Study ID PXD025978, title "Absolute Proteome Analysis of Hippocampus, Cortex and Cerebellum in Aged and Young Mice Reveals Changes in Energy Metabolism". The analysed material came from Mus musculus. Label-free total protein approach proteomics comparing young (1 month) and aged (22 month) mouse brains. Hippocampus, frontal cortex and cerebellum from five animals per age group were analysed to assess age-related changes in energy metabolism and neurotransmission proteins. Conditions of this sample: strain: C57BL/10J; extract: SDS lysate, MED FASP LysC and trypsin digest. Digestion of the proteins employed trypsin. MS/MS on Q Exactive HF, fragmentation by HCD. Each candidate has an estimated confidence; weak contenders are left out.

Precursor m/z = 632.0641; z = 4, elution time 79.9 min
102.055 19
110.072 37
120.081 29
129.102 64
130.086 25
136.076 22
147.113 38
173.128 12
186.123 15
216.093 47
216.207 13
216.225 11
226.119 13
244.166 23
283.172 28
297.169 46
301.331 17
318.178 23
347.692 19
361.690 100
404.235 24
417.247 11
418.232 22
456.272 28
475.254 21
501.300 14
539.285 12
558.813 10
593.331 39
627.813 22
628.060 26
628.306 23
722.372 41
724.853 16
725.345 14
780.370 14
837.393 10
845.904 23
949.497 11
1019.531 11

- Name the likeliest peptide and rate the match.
  1. RWLHEINQNCDDVCRILVGNK [90%]

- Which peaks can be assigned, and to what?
  102.055	immonium E
110.072	immonium H
129.102	y1-H2O
130.086	y1-NH3
147.113	y1
297.169	b4++
318.178	y3
361.690	b5++
417.247	y4
418.232	b6++
456.272	b3
475.254	b7++
501.300	y9++
539.285	b8++
558.813	y10++
593.331	b4
627.813	parent-NH3++++
628.060	parent-NH3++++ M+1
628.306	parent-NH3++++ M+2
722.372	b5
724.853	y13++
780.370	y14-NH3++
837.393	y15-NH3++
845.904	y15++
949.497	b7

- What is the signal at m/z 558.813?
  The ion at m/z 558.813 is y10++, corresponding to the last 10 residues (DVCRILVGNK), charge 2+.

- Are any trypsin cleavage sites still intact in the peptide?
  Number missed: 2, directly after R1 and R15.